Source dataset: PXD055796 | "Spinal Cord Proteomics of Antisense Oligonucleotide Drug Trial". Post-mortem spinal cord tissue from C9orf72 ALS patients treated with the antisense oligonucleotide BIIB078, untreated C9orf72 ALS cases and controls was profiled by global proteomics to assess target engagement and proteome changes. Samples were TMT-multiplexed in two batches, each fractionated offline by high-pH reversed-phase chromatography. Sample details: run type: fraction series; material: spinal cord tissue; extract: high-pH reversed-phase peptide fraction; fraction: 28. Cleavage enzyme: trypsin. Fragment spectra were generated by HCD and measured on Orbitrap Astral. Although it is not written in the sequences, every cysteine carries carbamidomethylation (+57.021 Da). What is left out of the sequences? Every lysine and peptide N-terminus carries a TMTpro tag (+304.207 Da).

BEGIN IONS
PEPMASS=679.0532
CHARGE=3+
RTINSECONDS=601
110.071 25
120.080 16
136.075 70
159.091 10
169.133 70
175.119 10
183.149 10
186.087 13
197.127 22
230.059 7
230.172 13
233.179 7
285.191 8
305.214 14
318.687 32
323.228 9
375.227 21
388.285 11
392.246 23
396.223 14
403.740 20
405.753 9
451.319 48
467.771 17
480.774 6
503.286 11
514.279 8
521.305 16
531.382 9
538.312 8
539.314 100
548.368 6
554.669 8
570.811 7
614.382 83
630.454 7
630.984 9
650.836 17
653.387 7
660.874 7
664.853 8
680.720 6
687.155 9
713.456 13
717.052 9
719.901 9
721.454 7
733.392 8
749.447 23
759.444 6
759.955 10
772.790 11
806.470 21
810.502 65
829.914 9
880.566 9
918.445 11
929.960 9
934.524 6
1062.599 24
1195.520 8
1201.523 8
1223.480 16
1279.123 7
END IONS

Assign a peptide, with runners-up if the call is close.
SFPLGQAGYPVYK (confidence 99%)

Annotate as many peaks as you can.
120.080 imm(F)
136.075 imm(Y)
169.133 internal-PV-CO
186.087 internal-GQ
197.127 internal-PV
305.214 whole tag
392.246 b1
396.223 internal-PLGQ
405.753 y4^2
451.319 y1
521.305 b2-H2O
539.314 b2
614.382 y2
713.456 y3
721.454 a4
749.447 b4
806.470 b5
810.502 y4
934.524 b6
1062.599 b8

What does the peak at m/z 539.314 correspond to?
The peak at m/z 539.314 is b2: the first 2 residues (SF), charge 1+.

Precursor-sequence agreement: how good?
The calculated m/z is 679.0551, so the error is -2.8 ppm.

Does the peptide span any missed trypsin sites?
Zero.